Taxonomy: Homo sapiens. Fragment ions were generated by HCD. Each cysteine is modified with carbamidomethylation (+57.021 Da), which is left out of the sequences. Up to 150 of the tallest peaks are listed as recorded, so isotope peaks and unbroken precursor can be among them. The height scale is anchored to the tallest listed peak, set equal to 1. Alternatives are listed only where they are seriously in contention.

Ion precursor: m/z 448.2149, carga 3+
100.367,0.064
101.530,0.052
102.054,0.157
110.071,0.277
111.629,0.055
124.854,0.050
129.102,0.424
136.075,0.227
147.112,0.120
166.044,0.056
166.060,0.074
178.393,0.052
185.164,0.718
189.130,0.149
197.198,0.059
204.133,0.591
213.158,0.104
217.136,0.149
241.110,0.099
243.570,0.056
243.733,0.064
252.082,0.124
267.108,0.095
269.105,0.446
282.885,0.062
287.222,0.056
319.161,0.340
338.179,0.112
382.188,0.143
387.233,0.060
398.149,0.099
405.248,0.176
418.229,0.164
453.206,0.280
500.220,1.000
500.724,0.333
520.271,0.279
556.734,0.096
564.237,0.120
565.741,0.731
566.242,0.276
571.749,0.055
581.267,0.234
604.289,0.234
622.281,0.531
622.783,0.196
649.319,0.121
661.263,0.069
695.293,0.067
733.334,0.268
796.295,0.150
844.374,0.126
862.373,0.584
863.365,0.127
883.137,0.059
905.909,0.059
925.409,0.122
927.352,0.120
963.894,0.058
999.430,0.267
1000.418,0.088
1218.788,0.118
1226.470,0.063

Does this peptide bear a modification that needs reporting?
None to report.

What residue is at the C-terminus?
Lysine, i.e. K.

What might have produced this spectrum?
- VIMHEEGEVDGK (very strong)

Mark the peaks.
102.054  immonium E
110.071  immonium H
129.102  y1-H2O
147.112  y1
185.164  a2
204.133  y2
213.158  b2
241.110  internal-MH-CO
267.108  internal-HE
269.105  internal-MH
319.161  y3
382.188  internal-IMH
398.149  internal-MHE
418.229  y4
500.220  y9(2+)
500.724  y9(2+) isotope
556.734  y10-H2O(2+)
565.741  y10(2+)
566.242  y10(2+) isotope
604.289  y6
622.281  y11(2+)
622.783  y11(2+) isotope
733.334  y7
844.374  y8-H2O
862.373  y8
925.409  b8
999.430  y9